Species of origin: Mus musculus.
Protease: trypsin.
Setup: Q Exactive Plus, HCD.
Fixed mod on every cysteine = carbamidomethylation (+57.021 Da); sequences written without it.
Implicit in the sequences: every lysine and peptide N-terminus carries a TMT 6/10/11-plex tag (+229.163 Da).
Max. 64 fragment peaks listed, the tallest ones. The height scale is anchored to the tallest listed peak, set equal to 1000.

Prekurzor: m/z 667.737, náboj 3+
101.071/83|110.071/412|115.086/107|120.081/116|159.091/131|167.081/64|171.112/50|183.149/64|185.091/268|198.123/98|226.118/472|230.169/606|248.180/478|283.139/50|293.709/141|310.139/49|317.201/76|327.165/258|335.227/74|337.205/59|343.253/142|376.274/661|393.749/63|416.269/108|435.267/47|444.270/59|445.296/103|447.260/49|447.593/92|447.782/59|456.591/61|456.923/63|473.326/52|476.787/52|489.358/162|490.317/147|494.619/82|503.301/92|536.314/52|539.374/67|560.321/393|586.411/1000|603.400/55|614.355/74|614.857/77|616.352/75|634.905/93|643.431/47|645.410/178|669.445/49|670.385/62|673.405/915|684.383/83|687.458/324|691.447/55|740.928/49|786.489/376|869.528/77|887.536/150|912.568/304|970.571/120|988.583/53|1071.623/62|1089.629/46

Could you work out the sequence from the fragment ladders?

The precursor sits at m/z 667.737 with charge 3+, so the neutral mass is 2000.189 Da.

y ladder from the C-terminus, baseline water + proton = 19.018:
y1 376.274: +357.256 = K(+229.16)
y2 489.358: +113.084 = L/I
y3 586.411: +97.053 = P
y4 687.458: +101.047 = T
y6 912.568: +225.110 = a gap, perhaps P + Q
From the end of the y ladder to the whole peptide (MH+): 1088.63 = an open gap

b series, reading in from the N-terminus, initial value a proton (1.007):
b1 317.201: +316.194 = S with the terminal +229.16
b2 416.269: +99.068 = V
b3 503.301: +87.032 = S
b4 560.321: +57.020 = G
b5 673.405: +113.084 = L/I
b6 786.489: +113.084 = L/I
b7 887.536: +101.047 = T
b8 988.583: +101.047 = T
b9 1089.629: +101.046 = T

So far the sequence reads SVSGLLTTT{225.110}TPLK, with masses in place of the unread parts. Read L as L or I.

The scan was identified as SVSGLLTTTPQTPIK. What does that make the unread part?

225.110 Da is PQ, whose residues add up to 225.111.
Calculated mass 2000.192 Da; observed 2000.189 Da.

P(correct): 0.99
Ions assigned: imm(Q) 101.071; int GL 171.112; int PQ-CO 198.123; int PQ 226.118; tag ion 230.169; y_3(2+) 293.709; b_1 317.201; int TPQ 327.165; y_4-H2O(2+) 335.227; y_1 376.274; b_2 416.269; y_6-H2O(2+) 447.782; y_2 489.358; b_3 503.301; b_4 560.321; y_3 586.411; a_5 645.410; y_4-H2O 669.445; b_5 673.405; y_4 687.458; b_6 786.489; b_7-H2O 869.528; b_7 887.536; y_6 912.568; b_8-H2O 970.571; b_8 988.583; b_9-H2O 1071.623; b_9 1089.629